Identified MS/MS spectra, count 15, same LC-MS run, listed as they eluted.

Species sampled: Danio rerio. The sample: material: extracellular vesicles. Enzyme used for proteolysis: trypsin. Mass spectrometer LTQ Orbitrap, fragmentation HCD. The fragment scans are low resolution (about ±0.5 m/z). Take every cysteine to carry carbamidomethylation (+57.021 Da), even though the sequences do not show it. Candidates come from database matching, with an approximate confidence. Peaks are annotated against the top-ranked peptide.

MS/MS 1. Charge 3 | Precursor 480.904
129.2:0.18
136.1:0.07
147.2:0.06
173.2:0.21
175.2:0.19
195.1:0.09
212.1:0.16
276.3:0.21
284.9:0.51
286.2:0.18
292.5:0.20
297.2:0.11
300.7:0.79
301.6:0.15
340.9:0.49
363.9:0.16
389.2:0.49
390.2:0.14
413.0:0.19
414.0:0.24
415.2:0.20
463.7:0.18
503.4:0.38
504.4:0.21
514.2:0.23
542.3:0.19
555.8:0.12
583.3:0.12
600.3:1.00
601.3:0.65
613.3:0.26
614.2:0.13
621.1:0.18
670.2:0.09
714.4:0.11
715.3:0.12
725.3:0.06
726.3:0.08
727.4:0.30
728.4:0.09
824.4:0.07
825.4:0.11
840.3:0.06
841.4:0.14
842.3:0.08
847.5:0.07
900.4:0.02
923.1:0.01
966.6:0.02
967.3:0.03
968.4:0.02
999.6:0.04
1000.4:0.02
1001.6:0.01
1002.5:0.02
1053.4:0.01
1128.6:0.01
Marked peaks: 175.2 y1 +R, 276.3 y2 +T, 389.2 y3 +L, 195.1 y3++, 503.4 y4 +N, 600.3 y5 +P, 300.7 y5++, 714.4 y6 +N, 284.9 b2 +FH, 414.0 b3 +E, 542.3 b4 +Q, 613.3 b5 +A, 727.4 b6 +N, 841.4 b7 +N, 824.4 b7-NH3, 514.2 y9++ or a4, 583.3 b10++ or y5-NH3, 390.2 y3 13C, 614.2 b5 13C, 728.4 b6 13C, 842.3 b7 13C
Match: FHEQANNPNLTR
Chance of being right: 99%
Theoretical neutral mass: 1439.6906 Da | Observed mass: 1439.690 Da

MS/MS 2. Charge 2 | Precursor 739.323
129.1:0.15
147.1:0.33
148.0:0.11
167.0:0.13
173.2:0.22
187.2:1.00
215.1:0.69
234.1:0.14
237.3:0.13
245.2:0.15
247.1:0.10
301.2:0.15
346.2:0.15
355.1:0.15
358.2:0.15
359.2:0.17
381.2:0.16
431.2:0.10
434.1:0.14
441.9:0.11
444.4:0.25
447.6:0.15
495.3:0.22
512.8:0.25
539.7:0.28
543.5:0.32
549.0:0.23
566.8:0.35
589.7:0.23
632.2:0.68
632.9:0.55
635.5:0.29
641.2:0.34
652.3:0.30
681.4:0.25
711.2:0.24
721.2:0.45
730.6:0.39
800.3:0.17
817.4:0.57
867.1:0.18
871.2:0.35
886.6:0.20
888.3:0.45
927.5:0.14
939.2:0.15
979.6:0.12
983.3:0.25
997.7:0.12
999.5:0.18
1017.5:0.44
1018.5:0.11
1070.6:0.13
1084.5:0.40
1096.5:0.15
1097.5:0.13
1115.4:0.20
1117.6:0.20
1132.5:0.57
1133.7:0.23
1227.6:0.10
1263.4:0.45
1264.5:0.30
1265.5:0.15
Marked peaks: 147.1 y1 +K, 234.1 y2 +S, 381.2 y3 +F, 495.3 y4 +N, 817.4 y7 +GQH, 888.3 y8 +A, 1017.5 y9 +E, 1132.5 y10 +D, 566.8 y10++, 1263.4 y11 +M, 215.1 b2 +DV, 346.2 b3 +M, 983.3 b9, 129.1 y1-H2O, 800.3 y7-NH3, 999.5 y9-H2O, 187.2 a2, 632.2 y5 or y11++, 730.6 prec-H2O++, 1018.5 y9 13C, 1133.7 y10 13C, 1264.5 y11 13C
Match: DVMDEAGQHNFSK
Chance of being right: 99%
Theoretical neutral mass: 1476.6303 Da | Observed mass: 1476.631 Da

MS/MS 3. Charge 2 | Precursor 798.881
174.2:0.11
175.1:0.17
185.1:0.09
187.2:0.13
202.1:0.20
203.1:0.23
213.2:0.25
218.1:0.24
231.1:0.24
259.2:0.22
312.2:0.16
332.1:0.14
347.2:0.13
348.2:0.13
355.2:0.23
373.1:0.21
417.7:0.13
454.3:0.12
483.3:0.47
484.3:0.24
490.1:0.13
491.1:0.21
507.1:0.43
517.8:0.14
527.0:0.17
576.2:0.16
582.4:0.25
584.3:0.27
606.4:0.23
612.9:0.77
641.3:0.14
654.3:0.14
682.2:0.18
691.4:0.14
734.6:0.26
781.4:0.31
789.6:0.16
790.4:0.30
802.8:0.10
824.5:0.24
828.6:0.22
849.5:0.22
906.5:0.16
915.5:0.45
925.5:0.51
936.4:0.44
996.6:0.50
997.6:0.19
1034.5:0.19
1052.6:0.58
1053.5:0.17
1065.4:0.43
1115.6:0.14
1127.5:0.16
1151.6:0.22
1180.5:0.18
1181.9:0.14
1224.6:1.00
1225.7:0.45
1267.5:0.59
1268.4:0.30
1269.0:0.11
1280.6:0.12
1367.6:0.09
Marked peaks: 175.1 y1 +R, 483.3 y4 +PNP, 582.4 y5 +V, 824.5 y7 +NQ, 925.5 y8 +T, 996.6 y9 +A, 1127.5 y10 +M, 1224.6 y11 +P, 612.9 y11++, 202.1 b2 +NS, 259.2 b3 +G, 373.1 b4 +N, 185.1 b2-NH3, 355.2 b4-H2O, 584.3 b6-NH3, 654.3 b7-H2O, 174.2 a2, 231.1 a3, 997.6 y9 13C, 1225.7 y11 13C
Match: NSGNPMATNQVPNPR
Chance of being right: 99%
Theoretical neutral mass: 1595.7474 Da | Observed mass: 1595.747 Da

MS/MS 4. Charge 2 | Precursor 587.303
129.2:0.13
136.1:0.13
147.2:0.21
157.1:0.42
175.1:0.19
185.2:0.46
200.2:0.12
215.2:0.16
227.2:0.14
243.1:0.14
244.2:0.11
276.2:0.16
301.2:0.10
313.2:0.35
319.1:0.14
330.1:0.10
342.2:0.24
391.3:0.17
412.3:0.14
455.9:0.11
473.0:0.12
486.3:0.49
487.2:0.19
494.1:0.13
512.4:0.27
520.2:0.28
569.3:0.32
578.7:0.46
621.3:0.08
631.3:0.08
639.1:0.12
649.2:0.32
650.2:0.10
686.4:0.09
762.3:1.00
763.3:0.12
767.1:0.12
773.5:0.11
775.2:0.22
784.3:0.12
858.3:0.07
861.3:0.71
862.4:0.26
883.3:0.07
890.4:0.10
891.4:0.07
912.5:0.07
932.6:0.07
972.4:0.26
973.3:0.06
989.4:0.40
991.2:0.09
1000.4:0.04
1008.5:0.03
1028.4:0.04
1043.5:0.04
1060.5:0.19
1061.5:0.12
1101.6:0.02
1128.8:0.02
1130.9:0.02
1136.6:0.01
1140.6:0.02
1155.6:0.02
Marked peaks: 147.2 y1 +K, 276.2 y2 +E, 391.3 y3 +D, 520.2 y4 +E, 649.2 y5 +E, 762.3 y6 +L, 861.3 y7 +V, 989.4 y8 +Q, 1060.5 y9 +A, 185.2 b2 +LA, 313.2 b3 +Q, 412.3 b4 +V, 129.2 y1-H2O, 631.3 y5-H2O, 972.4 y8-NH3, 486.3 y8-H2O++, 1043.5 y9-NH3, 157.1 a2, 578.7 prec-H2O++, 650.2 y5 13C, 763.3 y6 13C, 862.4 y7 13C, 973.3 y8-NH3 13C, 1061.5 y9 13C
Match: LAQVLEEDEK
Chance of being right: 99%
Theoretical neutral mass: 1172.5925 Da | Observed mass: 1172.591 Da

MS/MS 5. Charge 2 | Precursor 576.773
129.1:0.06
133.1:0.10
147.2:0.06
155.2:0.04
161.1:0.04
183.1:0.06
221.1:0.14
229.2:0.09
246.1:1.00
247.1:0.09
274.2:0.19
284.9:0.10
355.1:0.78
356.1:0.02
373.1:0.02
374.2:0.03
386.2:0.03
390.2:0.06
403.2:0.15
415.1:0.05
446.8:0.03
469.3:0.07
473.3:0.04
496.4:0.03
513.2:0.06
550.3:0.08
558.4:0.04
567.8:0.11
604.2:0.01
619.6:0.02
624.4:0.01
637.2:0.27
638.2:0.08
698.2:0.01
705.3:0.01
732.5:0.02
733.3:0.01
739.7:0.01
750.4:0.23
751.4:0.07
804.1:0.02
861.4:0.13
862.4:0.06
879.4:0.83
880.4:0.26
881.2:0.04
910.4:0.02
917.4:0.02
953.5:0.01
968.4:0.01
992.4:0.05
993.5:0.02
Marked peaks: 147.2 y1 +K, 390.2 y4 +GSV, 550.3 y5 +C, 637.2 y6 +S, 750.4 y7 +L, 879.4 y8 +E, 992.4 y9 +I, 274.2 b2 +CI, 403.2 b3 +E, 129.1 y1-H2O, 229.2 y2-NH3, 373.1 y4-NH3, 732.5 y7-H2O, 861.4 y8-H2O, 133.1 a1, 246.1 a2 or y2, 567.8 prec-H2O++, 638.2 y6 13C, 751.4 y7 13C, 880.4 y8 13C, 993.5 y9 13C
Match: CIELSCGSVK
Chance of being right: 99%
Theoretical neutral mass: 1151.5315 Da | Observed mass: 1151.531 Da

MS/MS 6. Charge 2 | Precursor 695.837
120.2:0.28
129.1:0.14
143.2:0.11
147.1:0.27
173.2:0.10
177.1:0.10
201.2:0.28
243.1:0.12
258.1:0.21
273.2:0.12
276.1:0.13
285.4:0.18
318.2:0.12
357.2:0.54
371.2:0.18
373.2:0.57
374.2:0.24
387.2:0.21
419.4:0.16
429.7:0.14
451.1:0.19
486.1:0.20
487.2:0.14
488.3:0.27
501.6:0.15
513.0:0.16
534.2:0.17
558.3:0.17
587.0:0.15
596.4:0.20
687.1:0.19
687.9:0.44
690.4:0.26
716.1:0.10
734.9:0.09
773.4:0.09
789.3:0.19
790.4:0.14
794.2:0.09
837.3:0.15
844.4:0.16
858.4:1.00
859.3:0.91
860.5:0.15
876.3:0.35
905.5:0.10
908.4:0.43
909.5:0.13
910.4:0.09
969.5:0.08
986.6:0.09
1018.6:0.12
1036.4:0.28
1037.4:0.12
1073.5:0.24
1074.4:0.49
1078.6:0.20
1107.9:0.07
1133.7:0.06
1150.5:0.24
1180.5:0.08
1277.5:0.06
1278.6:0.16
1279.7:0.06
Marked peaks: 147.1 y1 +K, 276.1 y2 +E, 373.2 y3 +P, 858.4 y7, 429.7 y7++, 986.6 y8 +Q, 1073.5 y9 +S, 1277.5 y11 +GF, 318.2 b3 +IGF, 1018.6 b9, 129.1 y1-H2O, 258.1 y2-H2O, 969.5 y8-NH3, 387.2 b4-H2O, 773.4 b7-NH3, 143.2 a2, 687.1 prec-H2O++, 120.2 immonium F
Match: IGFSQPCEVPEK
Chance of being right: 99%
Theoretical neutral mass: 1389.6599 Da | Observed mass: 1389.659 Da

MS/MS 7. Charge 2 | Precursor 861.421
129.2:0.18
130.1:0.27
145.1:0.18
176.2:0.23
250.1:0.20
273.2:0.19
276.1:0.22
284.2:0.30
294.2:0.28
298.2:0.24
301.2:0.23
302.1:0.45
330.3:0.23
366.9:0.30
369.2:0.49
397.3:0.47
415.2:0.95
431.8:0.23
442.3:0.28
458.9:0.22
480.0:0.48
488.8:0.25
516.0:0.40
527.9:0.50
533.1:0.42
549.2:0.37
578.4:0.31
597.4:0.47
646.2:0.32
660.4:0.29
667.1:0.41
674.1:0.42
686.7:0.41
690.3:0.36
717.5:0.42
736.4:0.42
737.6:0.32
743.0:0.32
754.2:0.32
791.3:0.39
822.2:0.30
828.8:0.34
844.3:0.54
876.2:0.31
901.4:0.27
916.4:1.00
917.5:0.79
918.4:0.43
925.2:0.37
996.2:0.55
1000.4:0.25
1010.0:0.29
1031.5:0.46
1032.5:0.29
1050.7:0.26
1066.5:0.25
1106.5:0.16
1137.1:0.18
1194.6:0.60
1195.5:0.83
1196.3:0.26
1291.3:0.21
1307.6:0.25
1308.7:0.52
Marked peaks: 916.4 y9, 458.9 y9++, 1031.5 y10 +D, 1194.6 y11 +Y, 1307.6 y12 +L, 302.1 b3 +ETA, 415.2 b4 +L, 129.2 y1-H2O, 130.1 y1-NH3, 301.2 y3-NH3, 1032.5 y10 13C
Match: ETALLYDPQTSANGNK
Chance of being right: 90%
Theoretical neutral mass: 1720.8268 Da | Observed mass: 1720.827 Da

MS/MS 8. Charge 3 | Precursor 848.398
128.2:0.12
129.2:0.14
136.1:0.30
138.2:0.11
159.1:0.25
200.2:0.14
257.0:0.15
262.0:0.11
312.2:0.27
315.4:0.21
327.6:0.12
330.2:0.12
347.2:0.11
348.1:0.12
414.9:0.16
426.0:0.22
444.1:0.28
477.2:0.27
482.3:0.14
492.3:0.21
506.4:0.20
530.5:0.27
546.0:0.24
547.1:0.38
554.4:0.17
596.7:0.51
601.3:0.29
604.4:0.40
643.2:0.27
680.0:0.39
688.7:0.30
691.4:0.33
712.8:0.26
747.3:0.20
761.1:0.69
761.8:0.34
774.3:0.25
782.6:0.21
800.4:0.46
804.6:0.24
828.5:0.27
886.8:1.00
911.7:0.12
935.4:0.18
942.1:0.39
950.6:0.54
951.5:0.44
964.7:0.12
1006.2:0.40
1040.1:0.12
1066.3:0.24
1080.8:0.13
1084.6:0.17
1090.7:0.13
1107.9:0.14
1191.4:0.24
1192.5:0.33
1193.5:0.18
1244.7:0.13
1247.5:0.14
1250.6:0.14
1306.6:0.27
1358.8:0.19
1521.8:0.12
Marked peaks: 547.1 y5, 604.4 y6 +G, 691.4 y7 +S, 828.5 y8 +H, 414.9 y8++, 1358.8 y14, 680.0 y14++, 1521.8 y15 +Y, 761.1 y15++, 886.8 y17++ +SY, 950.6 y18++ +Q, 1107.9 y20++ +WQ, 330.2 b3 +VTE, 312.2 b3-H2O, 136.1 immonium Y, 159.1 immonium W
Match: VTEWQQSYYGTDSGIHSGATTVR
Chance of being right: 90%
Theoretical neutral mass: 2542.1724 Da | Observed mass: 2542.172 Da

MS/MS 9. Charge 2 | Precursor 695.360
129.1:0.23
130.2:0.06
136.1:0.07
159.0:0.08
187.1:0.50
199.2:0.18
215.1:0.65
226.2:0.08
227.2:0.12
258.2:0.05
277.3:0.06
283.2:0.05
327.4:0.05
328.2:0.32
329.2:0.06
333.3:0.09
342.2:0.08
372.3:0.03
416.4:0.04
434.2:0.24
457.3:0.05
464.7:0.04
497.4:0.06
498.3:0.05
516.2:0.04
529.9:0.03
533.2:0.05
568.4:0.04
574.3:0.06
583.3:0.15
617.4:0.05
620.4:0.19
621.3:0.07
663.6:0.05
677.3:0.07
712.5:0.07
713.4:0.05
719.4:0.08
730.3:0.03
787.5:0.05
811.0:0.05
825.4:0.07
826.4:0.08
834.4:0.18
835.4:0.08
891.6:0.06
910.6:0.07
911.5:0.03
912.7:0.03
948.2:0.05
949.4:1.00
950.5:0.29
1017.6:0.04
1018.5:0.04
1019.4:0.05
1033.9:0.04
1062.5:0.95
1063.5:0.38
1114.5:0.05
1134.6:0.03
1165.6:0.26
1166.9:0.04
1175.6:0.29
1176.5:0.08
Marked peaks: 333.3 y3 +GEK, 434.2 y4 +T, 533.2 y5 +V, 620.4 y6 +S, 719.4 y7 +V, 834.4 y8 +D, 949.4 y9 +D, 1062.5 y10 +L, 1175.6 y11 +I, 215.1 b2 +DV, 328.2 b3 +I, 1114.5 b11, 129.1 y1-H2O, 258.2 y2-H2O, 516.2 y5-NH3, 187.1 a2, 621.3 y6 13C, 835.4 y8 13C, 950.5 y9 13C, 1063.5 y10 13C, 1176.5 y11 13C
Match: DVILDDVSVTGEK
Chance of being right: 99%
Theoretical neutral mass: 1388.7035 Da | Observed mass: 1388.705 Da

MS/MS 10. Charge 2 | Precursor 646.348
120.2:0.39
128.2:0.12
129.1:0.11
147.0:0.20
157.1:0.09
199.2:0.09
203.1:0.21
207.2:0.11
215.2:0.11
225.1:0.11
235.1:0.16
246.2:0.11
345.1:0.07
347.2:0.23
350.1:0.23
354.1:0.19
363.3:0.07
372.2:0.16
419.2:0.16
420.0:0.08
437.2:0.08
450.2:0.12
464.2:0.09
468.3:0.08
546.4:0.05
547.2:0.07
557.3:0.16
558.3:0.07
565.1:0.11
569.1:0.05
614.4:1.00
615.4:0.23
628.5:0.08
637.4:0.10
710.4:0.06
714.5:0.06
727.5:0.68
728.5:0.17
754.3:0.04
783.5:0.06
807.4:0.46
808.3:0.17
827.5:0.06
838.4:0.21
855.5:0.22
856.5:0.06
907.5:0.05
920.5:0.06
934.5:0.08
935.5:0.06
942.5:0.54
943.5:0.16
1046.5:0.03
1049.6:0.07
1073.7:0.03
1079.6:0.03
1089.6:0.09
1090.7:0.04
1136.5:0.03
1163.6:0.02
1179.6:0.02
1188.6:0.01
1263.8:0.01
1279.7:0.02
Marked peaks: 147.0 y1 +K, 246.2 y2 +V, 347.2 y3 +T, 557.3 y5 +PI, 614.4 y6 +G, 727.5 y7 +I, 855.5 y8 +Q, 942.5 y9 +S, 1089.6 y10 +F, 203.1 b2 +SD, 350.1 b3 +F, 437.2 b4 +S, 565.1 b5 +Q, 1046.5 b10, 710.4 y7-NH3, 838.4 y8-NH3, 547.2 b5-H2O, 419.2 b4-H2O or y8-H2O++, 637.4 prec-H2O++, 120.2 immonium F, 558.3 y5 13C, 615.4 y6 13C, 728.5 y7 13C, 856.5 y8 13C, 943.5 y9 13C, 1090.7 y10 13C
Match: SDFSQIGPITVK
Chance of being right: 99%
Theoretical neutral mass: 1290.6820 Da | Observed mass: 1290.681 Da

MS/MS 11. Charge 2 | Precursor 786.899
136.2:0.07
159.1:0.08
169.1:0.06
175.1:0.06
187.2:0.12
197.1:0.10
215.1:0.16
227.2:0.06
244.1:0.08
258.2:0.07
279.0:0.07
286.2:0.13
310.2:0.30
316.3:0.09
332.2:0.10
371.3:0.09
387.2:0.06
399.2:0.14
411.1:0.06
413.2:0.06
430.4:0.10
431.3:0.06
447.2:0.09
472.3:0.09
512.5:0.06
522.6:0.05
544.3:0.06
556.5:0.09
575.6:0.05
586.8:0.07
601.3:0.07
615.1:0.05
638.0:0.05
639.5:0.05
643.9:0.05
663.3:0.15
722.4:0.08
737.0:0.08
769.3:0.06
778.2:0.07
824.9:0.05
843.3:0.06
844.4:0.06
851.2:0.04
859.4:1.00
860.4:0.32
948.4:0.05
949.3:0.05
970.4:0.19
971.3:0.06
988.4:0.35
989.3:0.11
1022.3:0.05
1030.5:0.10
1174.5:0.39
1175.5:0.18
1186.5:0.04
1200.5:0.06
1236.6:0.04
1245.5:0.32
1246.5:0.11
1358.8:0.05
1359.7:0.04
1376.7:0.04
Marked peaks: 332.2 y4, 447.2 y5 +D, 663.3 y7 +TD, 859.4 y9 +PV, 430.4 y9++, 988.4 y10 +E, 1174.5 y11 +W, 1245.5 y12 +A, 215.1 b2 +IT, 399.2 b4 +IA, 258.2 y3-NH3, 544.3 y6-H2O, 970.4 y10-H2O, 197.1 b2-H2O, 310.2 b3-H2O, 187.2 a2, 371.3 a4, 159.1 immonium W, 860.4 y9 13C, 989.3 y10 13C, 1175.5 y11 13C, 1246.5 y12 13C
Match: ITIAWEPVTDDGGAK
Chance of being right: 99%
Theoretical neutral mass: 1571.7831 Da | Observed mass: 1571.783 Da

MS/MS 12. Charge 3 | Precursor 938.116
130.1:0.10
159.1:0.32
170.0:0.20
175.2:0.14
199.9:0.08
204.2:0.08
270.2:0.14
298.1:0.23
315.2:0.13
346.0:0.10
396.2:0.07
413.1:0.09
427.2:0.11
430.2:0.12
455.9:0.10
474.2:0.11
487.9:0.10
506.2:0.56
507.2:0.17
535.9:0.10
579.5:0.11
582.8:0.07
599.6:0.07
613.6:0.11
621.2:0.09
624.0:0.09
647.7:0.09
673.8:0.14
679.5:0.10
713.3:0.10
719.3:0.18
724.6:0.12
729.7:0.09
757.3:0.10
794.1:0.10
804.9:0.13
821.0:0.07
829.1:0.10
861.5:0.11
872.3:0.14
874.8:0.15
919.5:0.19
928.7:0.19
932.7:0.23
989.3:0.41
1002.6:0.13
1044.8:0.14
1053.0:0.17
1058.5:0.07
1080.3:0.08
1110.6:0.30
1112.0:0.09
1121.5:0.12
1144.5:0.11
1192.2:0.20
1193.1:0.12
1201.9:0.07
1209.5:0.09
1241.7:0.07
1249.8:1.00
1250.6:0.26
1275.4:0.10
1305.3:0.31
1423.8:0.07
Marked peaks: 175.2 y1 +R, 506.2 y4 +PYA, 621.2 y5 +D, 989.3 y18++, 1053.0 y19++ +Q, 1110.6 y20++ +D, 1192.2 y21++ +Y, 1249.8 y22++ +D, 315.2 b2 +WQ, 430.2 b3 +D, 298.1 b2-NH3, 1209.5 b9-H2O, 159.1 immonium W, 507.2 y4 13C
Match: WQDYDQDLYVGATVVRPGQDPYAR
Chance of being right: 90%
Theoretical neutral mass: 2811.3253 Da | Observed mass: 2811.326 Da

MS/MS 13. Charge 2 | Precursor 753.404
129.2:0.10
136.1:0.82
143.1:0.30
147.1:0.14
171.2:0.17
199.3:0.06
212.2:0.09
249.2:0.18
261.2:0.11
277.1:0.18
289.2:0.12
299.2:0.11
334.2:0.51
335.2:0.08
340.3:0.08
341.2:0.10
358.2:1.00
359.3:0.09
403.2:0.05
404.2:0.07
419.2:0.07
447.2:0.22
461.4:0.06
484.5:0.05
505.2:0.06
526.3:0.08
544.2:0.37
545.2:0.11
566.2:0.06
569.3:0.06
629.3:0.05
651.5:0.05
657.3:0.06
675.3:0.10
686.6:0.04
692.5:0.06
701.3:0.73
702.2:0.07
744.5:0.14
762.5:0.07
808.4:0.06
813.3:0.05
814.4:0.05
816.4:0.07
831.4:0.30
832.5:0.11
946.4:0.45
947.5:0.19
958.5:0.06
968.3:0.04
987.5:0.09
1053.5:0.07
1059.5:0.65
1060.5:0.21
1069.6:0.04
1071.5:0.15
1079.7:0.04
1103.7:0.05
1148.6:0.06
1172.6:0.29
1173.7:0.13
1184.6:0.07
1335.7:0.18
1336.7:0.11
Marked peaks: 147.1 y1 +K, 261.2 y2 +N, 358.2 y3 +P, 544.2 y4 +W, 831.4 y7 +SSI, 946.4 y8 +D, 1059.5 y9 +L, 1172.6 y10 +L, 1335.7 y11 +Y, 171.2 b2 +AV, 334.2 b3 +Y, 447.2 b4 +L, 675.3 b6 +LD, 762.5 b7 +S, 1148.6 b10 +SIW, 129.2 y1-H2O, 341.2 y3-NH3, 526.3 y4-H2O, 143.1 a2, 419.2 a4, 136.1 immonium Y, 359.3 y3 13C, 545.2 y4 13C, 832.5 y7 13C, 947.5 y8 13C, 1060.5 y9 13C, 1173.7 y10 13C, 1336.7 y11 13C
Match: AVYLLDSSIWPNK
Chance of being right: 99%
Theoretical neutral mass: 1504.7926 Da | Observed mass: 1504.793 Da

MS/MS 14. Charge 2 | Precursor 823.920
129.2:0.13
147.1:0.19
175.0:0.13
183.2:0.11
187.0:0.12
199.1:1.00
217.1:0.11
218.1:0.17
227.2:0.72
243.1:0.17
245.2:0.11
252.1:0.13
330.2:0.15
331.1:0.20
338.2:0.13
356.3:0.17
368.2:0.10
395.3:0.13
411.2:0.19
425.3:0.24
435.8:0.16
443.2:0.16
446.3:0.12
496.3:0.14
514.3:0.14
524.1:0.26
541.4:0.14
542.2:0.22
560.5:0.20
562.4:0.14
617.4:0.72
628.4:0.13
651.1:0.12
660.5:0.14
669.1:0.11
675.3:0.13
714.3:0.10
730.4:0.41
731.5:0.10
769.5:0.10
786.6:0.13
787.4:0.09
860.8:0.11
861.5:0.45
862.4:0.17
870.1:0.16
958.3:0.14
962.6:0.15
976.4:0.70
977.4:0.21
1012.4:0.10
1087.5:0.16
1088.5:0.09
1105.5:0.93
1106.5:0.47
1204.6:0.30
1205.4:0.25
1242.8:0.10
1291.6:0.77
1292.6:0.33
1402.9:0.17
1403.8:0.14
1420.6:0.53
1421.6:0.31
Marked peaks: 147.1 y1 +K, 218.1 y2 +A, 331.1 y3 +I, 446.3 y4 +D, 560.5 y5 +N, 617.4 y6 +G, 730.4 y7 +L, 861.5 y8 +M, 976.4 y9 +D, 1105.5 y10 +E, 1204.6 y11 +V, 1291.6 y12 +S, 1420.6 y13 +E, 227.2 b2 +LL, 356.3 b3 +E, 443.2 b4 +S, 786.6 b7 +VED, 1087.5 b10 +MLG, 129.2 y1-H2O, 338.2 b3-H2O, 425.3 b4-H2O, 199.1 a2, 514.3 a5, 542.2 b5 or y5-H2O, 731.5 y7 13C, 862.4 y8 13C, 977.4 y9 13C, 1088.5 b10 13C, 1106.5 y10 13C, 1205.4 y11 13C, 1292.6 y12 13C, 1421.6 y13 13C
Match: LLESVEDMLGNDIAK
Chance of being right: 99%
Theoretical neutral mass: 1645.8233 Da | Observed mass: 1645.825 Da

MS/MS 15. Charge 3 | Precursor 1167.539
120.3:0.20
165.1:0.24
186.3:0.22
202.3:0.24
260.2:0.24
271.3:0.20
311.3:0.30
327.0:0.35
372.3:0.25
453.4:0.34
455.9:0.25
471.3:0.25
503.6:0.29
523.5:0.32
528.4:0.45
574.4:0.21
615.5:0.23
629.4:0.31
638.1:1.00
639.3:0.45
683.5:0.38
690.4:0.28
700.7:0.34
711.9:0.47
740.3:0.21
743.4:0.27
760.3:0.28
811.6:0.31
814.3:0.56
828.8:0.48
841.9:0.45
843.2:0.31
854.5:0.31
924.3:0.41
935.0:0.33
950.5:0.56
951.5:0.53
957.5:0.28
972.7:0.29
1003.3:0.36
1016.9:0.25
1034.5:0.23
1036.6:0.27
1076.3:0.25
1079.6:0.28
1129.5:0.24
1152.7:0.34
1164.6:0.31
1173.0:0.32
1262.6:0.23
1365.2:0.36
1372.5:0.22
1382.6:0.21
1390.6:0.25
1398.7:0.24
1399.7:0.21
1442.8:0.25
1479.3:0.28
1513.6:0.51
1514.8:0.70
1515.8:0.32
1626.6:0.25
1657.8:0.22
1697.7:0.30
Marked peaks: 523.5 y4, 638.1 y5 +D, 1036.6 y9, 1398.7 y12 +SDC, 1513.6 y13 +D, 1626.6 y14 +I, 814.3 y14++, 1697.7 y15 +A, 972.7 y17++ +VF, 372.3 b4, 471.3 b5 +V, 528.4 b6 +G, 828.8 b17++, 1442.8 y26-H2O++, 120.3 immonium F, 639.3 y5 13C, 1399.7 y12 13C
Match: AVNSVGASEPSDISENVFAIDSDCSPTLDFQTK
Chance of being right: 90%
Theoretical neutral mass: 3499.5937 Da | Observed mass: 3499.595 Da